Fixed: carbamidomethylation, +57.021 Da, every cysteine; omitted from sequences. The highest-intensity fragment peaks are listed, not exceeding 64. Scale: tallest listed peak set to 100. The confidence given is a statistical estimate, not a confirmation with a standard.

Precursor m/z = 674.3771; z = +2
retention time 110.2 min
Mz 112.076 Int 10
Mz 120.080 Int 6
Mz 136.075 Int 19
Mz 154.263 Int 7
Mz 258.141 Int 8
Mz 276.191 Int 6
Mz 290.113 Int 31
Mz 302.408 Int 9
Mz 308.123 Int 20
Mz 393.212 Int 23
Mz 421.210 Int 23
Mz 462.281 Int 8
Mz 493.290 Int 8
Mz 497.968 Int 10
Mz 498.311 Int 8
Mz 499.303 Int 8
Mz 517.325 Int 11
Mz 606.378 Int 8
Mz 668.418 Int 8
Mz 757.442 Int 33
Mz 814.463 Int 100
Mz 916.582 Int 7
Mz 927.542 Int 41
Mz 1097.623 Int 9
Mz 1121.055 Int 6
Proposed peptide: YSGLIGPLIVCR, probability 90%
Calculated mass: 1346.7380 Da
Precursor error: +1.2 ppm
Backbone bonds with an ion: 4 of 11
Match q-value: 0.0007
Organism: Homo sapiens
Peptide ends: one end was not made by the enzyme
Residues whose order the peaks leave open: Y1-G3, P7-R12
Assigned peaks: 757.44 y6, 814.46 y7, 927.54 y8, 308.12 b3, 421.21 b4, 290.11 b3-H2O, 393.21 a4, 136.08 imm(Y)

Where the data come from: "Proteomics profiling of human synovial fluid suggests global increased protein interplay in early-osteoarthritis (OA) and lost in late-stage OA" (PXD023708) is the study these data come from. The sample analysed here came from Homo sapiens. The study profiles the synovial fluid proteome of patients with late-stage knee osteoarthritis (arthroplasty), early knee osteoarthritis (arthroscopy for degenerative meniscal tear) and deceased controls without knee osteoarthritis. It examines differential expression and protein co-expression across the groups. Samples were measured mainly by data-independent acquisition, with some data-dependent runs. Sample details: material: synovial fluid; clinical group: knee osteoarthritis. Protein cleavage by trypsin. Instrument used: Q Exactive HF-X. Fragmentation used: HCD.